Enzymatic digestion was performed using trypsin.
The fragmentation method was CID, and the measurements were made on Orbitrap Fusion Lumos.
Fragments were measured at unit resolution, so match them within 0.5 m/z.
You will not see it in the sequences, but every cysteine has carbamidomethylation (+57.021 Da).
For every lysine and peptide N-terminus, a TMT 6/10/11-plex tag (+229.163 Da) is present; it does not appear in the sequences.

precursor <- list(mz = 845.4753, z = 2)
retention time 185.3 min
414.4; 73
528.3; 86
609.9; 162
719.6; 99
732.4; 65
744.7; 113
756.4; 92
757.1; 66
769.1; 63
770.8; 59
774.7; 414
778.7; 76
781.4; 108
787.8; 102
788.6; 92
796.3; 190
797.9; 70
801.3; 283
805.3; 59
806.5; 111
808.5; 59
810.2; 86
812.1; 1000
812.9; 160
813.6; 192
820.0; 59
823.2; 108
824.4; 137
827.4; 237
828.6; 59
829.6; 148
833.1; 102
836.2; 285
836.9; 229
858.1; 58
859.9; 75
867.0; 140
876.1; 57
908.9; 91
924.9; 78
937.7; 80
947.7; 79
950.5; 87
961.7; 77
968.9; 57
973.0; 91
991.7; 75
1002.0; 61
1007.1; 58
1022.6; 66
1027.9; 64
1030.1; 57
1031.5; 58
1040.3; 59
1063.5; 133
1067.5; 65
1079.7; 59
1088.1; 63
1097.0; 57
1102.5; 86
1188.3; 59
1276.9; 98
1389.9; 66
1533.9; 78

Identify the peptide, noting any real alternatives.
#1 AINVEQAFQTIAR - high

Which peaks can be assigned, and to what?
1063.5 is y9; 806.5 is y7; 1276.9 is y11; 756.4 is b5; 528.3 is b3; 1102.5 is b8; 937.7 is b7-H2O; 414.4 is b2; 1389.9 is y12

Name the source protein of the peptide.
Ras-related protein Rab-7a (Rab7a, P09527), residues 159 to 171 (not unique: other genes encoding it, 1).

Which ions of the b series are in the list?
b2, b3, b5 and b8.